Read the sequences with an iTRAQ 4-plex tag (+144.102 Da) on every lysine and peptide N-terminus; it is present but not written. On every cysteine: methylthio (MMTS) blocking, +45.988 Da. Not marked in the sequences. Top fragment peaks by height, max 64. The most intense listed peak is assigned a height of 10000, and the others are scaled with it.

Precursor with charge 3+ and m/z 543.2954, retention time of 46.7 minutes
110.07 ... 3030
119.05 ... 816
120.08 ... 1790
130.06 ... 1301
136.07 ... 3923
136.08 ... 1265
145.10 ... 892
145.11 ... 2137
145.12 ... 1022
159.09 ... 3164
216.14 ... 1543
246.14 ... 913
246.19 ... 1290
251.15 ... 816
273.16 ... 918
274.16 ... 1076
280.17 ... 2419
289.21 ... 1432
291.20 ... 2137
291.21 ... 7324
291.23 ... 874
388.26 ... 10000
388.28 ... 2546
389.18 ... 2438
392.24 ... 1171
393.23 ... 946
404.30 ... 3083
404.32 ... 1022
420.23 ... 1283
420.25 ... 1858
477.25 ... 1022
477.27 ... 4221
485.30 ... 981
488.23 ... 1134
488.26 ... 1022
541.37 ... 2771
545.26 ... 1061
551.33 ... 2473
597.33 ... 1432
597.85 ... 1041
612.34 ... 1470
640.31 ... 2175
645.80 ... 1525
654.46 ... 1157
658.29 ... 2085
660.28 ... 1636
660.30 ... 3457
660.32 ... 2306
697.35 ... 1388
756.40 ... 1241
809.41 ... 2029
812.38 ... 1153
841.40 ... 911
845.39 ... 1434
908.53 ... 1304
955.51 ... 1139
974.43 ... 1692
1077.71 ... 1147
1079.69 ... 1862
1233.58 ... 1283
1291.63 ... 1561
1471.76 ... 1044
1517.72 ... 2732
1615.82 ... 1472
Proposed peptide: EDVGDWQIHLK - near certain
Modifications: only the fixed ones | Chemical formula: C68[13C]6H114N18[15N]2O21 | Calculated monoisotopic mass: 1626.8609 Da | Backbone bonds with an ion: 8 of 10 | Measured neutral mass: 1626.864 Da | Residues the ladder does not order: V3-G4, W6-Q7
Annotation: 291.21 is y1+ +K | 404.30 is y2+ +L | 541.37 is y3+ +H | 274.16 is b1+ +E | 389.18 is b2+ +D | 545.26 is b4+ +VG | 660.30 is b5+ +D | 974.43 is b7+ +WQ | 660.32 is b10-H2O++

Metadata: The sample is from Arabidopsis thaliana. Sample details: material: root; fraction: SCX fraction 48. Proteolysis was carried out with trypsin. The instrument in this experiment was TripleTOF 5600.